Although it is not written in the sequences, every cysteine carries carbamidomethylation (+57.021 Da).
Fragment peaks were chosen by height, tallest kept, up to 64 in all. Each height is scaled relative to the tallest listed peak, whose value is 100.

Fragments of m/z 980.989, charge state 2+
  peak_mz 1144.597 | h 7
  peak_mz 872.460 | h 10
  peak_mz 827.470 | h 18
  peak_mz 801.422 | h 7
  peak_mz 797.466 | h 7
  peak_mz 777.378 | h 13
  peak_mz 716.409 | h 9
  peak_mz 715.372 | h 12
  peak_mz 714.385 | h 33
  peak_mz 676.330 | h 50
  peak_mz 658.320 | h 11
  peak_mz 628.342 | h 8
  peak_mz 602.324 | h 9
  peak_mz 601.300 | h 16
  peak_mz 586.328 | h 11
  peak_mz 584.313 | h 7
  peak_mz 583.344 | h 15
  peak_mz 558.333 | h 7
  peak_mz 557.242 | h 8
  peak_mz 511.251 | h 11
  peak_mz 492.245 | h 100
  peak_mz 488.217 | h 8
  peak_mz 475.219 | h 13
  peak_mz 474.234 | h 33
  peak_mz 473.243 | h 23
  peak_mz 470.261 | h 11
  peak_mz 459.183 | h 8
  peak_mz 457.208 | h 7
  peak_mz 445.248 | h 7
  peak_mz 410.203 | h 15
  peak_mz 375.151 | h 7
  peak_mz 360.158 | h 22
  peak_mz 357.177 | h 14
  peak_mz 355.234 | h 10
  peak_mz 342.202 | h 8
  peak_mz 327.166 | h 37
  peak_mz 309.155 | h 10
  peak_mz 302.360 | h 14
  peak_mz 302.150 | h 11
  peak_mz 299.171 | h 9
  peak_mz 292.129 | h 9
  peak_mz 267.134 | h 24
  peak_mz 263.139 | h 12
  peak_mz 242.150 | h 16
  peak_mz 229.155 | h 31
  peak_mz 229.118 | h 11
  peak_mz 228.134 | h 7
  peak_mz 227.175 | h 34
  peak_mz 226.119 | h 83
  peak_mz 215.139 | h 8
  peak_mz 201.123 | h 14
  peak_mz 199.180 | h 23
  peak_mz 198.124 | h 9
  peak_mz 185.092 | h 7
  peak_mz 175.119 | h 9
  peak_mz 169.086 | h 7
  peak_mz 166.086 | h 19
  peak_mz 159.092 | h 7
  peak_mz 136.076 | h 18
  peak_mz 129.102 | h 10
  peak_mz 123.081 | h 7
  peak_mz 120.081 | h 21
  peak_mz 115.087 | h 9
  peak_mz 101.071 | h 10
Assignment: ILMDLQINQDTPSPQTF [0.99]
Mods: none
Molecular formula: C86H137N21O29S
Matched intensity: 71%
Bonds covered: 10 of 16
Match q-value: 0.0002
Termini: one end was not made by the enzyme
Order not shown by the fragments: M3-D4, N8-D10, P12-S13, P14-Q15
Annotation:
  101.071 immonium Q
  120.081 immonium F
  166.086 y1
  185.092 internal-PS
  198.124 internal-PQ-CO
  199.180 a2
  201.123 internal-DL-CO
  226.119 internal-PQ
  227.175 b2
  228.134 internal-IN
  229.118 internal-DL
  242.150 internal-LQ
  267.134 y2
  309.155 internal-PQT-H2O
  327.166 internal-PQT
  355.234 internal-LQI
  357.177 internal-DLQ
  360.158 internal-LMD
  410.203 internal-PSPQ
  445.248 a4
  459.183 internal-NQDT
  470.261 internal-DLQI
  473.243 b4
  474.234 y4-H2O
  475.219 y4-NH3
  488.217 internal-MDLQ
  492.245 y4
  511.251 internal-PSPQT
  558.333 a5
  586.328 b5
  658.320 y6-H2O
  676.330 y6
  714.385 b6
  777.378 y7
  827.470 b7

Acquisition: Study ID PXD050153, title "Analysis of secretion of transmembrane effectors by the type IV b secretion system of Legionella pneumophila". In terms of species, the sample is from Legionella pneumophila. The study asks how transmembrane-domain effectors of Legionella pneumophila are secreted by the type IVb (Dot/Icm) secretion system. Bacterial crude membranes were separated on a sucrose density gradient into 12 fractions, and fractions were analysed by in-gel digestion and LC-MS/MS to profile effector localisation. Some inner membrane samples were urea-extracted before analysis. Protease for the digest: trypsin. The instrument in this experiment was Q Exactive; ions were fragmented by HCD.